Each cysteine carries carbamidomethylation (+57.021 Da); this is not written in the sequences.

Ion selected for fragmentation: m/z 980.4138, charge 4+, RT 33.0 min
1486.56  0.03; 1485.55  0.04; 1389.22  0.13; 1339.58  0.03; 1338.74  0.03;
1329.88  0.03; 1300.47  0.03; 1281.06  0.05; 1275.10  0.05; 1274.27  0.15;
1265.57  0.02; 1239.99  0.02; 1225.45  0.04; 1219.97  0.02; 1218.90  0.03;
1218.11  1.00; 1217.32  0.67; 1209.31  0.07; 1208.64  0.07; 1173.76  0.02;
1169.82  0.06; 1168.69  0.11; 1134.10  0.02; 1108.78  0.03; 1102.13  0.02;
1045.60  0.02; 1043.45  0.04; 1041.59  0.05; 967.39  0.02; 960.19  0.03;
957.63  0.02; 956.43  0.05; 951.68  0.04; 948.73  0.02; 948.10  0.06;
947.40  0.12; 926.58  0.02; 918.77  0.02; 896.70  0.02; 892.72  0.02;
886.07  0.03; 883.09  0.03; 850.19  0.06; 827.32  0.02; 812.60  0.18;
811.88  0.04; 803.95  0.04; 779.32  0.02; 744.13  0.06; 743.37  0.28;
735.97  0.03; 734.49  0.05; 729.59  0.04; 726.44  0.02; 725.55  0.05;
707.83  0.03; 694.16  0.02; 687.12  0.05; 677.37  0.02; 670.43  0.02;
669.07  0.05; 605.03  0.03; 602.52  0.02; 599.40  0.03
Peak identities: [(1217.32, "y21 2+"), (1274.27, "y22 2+"), (1338.74, "y23 2+"), (1389.22, "y24 2+"), (670.43, "b7"), (1041.59, "b10"), (743.37, "b14 2+"), (1168.69, "y21-H3PO4 2+ or y20 2+")]
Candidate: GKQADVADQQTTELPAENGETENQS[Phospho]PAS[Phospho]EEEKEAK (0.60); alternatively GKQADVADQQTTELPAENGET[Phospho]ENQS[Phospho]PASEEEKEAK (0.20); alternatively GKQADVADQQTTELPAENGET[Phospho]ENQSPAS[Phospho]EEEKEAK (0.05)
From protein: Non-histone chromosomal protein HMG-14 (Hmgn1, P18608) | Residues: 60-94 | Precursor neutral mass: 3917.626 Da

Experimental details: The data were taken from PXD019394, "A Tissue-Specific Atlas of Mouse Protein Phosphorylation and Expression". Sample source (organism): Mus musculus. Recorded for this sample: run type: fraction series; material: testis; extract: phosphopeptides, SCX-IMAC enrichment; fraction: 11. Digestion protease: trypsin. Precursors were fragmented using CID; instrument: LTQ Orbitrap. Fragment m/z values are accurate only to about 0.5.